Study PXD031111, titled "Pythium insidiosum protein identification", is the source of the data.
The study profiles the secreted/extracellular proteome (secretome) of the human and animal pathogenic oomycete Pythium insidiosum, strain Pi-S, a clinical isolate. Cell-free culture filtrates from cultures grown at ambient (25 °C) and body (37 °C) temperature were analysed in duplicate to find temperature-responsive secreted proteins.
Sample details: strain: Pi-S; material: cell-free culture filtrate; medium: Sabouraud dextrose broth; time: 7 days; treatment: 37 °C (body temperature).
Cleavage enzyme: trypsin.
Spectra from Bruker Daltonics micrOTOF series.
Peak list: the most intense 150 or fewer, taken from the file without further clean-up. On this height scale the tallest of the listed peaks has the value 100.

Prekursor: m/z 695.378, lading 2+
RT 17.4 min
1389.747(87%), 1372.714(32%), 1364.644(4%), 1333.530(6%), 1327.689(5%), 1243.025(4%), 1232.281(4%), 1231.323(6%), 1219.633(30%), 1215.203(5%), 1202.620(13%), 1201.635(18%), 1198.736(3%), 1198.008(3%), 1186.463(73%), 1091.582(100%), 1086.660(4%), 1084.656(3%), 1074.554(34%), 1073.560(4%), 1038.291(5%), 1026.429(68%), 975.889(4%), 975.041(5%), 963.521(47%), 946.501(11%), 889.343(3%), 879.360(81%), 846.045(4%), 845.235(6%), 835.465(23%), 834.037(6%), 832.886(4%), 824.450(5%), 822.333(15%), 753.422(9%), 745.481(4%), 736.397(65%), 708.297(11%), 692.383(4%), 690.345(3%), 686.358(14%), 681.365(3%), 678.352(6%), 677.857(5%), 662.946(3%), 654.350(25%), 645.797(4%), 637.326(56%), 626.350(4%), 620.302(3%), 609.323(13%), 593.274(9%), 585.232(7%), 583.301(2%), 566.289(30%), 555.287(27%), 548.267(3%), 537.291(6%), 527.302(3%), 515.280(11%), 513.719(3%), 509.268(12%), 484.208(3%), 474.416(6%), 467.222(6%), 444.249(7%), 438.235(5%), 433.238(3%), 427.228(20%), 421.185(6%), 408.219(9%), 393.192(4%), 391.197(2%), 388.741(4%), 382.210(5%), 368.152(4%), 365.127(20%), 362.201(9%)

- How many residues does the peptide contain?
  The peptide has 12 residues.

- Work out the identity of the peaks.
  408.219  y(3)
509.268  y(4)
566.289  y(5)
637.326  y(6)
736.397  y(7)
835.465  y(8)
963.521  y(9)
1091.582  y(10)
1219.633  y(11)
427.228  b(3)
555.287  b(4)
654.350  b(5)
753.422  b(6)
824.450  b(7)
391.197  y(3)-NH3
620.302  y(6)-NH3
946.501  y(9)-NH3
1073.560  y(10)-H2O
1074.554  y(10)-NH3
537.291  y(10)-H2O++
1201.635  y(11)-H2O
1202.620  y(11)-NH3
686.358  precursor-H2O++
1389.747  precursor

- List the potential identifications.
  [Carbamidomethyl]-LQQQVVAGTNFK - 0.90

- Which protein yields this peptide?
  Cystatin domain-containing protein (P43SY_011094, A0AAD5LRM4, Pythium insidiosum), residues 70 to 81.